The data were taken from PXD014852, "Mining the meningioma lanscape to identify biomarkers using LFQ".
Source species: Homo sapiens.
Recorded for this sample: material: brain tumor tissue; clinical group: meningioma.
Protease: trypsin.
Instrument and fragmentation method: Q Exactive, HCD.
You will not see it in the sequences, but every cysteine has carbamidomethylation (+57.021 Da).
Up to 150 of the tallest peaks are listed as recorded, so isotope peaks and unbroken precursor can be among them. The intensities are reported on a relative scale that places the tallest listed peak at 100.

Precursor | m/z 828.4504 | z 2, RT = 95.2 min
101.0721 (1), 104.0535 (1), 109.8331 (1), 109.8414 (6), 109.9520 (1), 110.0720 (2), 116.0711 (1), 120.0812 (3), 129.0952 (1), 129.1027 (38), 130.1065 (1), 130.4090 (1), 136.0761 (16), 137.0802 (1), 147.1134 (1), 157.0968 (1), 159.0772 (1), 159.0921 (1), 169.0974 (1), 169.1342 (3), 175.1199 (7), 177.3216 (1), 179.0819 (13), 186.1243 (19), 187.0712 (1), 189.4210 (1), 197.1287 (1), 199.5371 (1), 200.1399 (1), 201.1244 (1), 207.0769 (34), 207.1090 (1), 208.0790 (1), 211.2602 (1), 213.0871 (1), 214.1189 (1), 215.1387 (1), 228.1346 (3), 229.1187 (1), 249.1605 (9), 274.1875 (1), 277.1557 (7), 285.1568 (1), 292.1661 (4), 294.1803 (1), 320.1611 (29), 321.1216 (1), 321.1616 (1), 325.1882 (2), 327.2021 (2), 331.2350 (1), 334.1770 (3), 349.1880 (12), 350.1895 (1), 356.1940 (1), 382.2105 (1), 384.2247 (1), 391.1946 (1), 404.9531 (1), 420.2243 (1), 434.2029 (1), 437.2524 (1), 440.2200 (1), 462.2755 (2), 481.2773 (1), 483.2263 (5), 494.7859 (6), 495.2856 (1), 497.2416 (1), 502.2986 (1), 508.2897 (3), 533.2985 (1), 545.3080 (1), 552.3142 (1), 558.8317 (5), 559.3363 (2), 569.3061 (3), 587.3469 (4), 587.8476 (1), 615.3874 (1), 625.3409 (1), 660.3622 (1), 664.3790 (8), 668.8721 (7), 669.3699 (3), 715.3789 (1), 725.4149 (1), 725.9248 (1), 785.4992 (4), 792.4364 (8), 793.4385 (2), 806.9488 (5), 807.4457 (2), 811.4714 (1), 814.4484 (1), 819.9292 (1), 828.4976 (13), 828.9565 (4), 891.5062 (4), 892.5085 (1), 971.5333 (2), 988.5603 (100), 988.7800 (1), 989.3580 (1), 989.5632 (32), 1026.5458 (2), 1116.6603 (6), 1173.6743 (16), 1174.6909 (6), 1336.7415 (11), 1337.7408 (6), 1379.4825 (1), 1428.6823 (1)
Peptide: (+43.01)-YIYGKPVQGVAYVR
Probability correct: 85%
Formula: C78H118N20O20; Calculated monoisotopic mass: 1654.8831 Da; Precursor mass error: +1.9 ppm; Cleavages seen: 12 of 13; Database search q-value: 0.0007; Residues the ladder does not order: G9-V10
Fragment matches:
- y1, 175.1199
- y2, 274.1875
- y3, 437.2524
- y4, 508.2897
- y6, 664.3790
- y7, 792.4364
- y8, 891.5062
- y9, 988.5603
- y9(2+), 494.7859
- y10, 1116.6603
- y10(2+), 558.8317
- y11, 1173.6743
- y11(2+), 587.3469
- y12, 1336.7415
- y12(2+), 668.8721
- y13(2+), 725.4149
- b1, 207.0769
- b2, 320.1611
- b3, 483.2263
- y3-17, 420.2243
- y9-17, 971.5333
- y12-17(2+), 660.3622
- a1, 179.0819
- a2, 292.1661
- precursor-17(2+), 819.9292
- internal-GV-28, 129.1027
- internal-GV, 157.0968
- internal-PV-28, 169.1342
- internal-GK, 186.1243
- internal-PV, 197.1287
- internal-VQ-28, 200.1399
- internal-VQ, 228.1346
- internal-IY-28, 249.1605
- internal-IY, 277.1557
- internal-VQG, 285.1568
- internal-PVQ, 325.1882
- internal-IYG, 334.1770
- internal-YGK, 349.1880
- internal-QGVA, 356.1940
- internal-PVQG, 382.2105
- internal-VQGV, 384.2247
- internal-IYGK, 462.2755
- internal-PVQGV, 481.2773
- internal-PVQGVA, 552.3142
- Imm-Q, 101.0721
- Imm-Y, 136.0761
- internal-GV-28 isotope, 130.1065
- Imm-Y isotope, 137.0802
- b1 isotope, 208.0790
- b2 isotope, 321.1616
- internal-YGK isotope, 350.1895
- y9(2+) isotope, 495.2856
- y10(2+) isotope, 559.3363
- y11(2+) isotope, 587.8476
- y12(2+) isotope, 669.3699
- y7 isotope, 793.4385
- y8 isotope, 892.5085
- y9 isotope, 989.5632
- y12 isotope, 1337.7408